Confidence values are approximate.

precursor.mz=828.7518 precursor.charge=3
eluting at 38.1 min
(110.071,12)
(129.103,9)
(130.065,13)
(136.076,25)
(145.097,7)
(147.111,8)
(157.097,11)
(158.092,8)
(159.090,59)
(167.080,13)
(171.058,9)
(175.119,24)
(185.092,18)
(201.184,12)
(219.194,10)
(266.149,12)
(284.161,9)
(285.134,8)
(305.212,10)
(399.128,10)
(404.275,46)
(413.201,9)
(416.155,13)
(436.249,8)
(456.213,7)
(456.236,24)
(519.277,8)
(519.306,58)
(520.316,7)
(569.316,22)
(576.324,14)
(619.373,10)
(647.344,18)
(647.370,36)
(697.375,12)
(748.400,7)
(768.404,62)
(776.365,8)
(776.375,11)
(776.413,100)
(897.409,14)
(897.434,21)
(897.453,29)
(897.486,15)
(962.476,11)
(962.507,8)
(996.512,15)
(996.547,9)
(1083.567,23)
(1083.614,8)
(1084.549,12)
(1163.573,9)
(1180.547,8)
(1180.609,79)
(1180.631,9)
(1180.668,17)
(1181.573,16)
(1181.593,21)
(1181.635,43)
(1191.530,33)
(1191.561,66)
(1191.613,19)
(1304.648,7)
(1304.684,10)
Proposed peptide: [+304.2054]-VDGAEWGGDLPSVEAQLGSHR
Estimated confidence: 0.99
Other contenders: -
Chemical formula: C100[13C]7H166N31[15N]O36 | Theoretical neutral mass: 2483.2348 Da | Matched intensity: 66% | Bonds covered: 16 of 20 | Protein: Plectin (PYGM, A0ABI7VTX6) | Organism: Felis catus | Stretches of unproven order: G7-D9, G18-H20
Interpreted peaks:
* 110.071 = imm. H
* 157.097 = int(PS-CO)
* 158.092 = y1-NH3
* 159.090 = imm. W
* 167.080 = int(PS-H2O)
* 175.119 = y1
* 185.092 = int(PS)
* 266.149 = int(PSV-H2O)
* 284.161 = int(PSV)
* 305.212 = whole tag
* 404.275 = b1
* 413.201 = int(DLPS)
* 416.155 = int(WGGD)
* 456.236 = y4
* 519.306 = b2
* 569.316 = y5
* 576.324 = b3
* 619.373 = a4
* 647.344 = y12++
* 647.370 = b4
* 697.375 = y6
* 768.404 = y7
* 776.413 = b5
* 897.453 = y8
* 962.476 = b6
* 996.512 = y9
* 1083.567 = y10
* 1163.573 = y11-NH3
* 1180.609 = y11
* 1191.561 = b9
* 1304.648 = b10

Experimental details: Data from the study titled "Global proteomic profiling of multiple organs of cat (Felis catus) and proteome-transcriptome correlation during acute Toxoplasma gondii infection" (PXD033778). Source organism: Felis catus. Conditions of this sample: time: 7 days post-infection. Enzymatic digestion was performed using trypsin. Mass spectrometer used: TripleTOF 5600.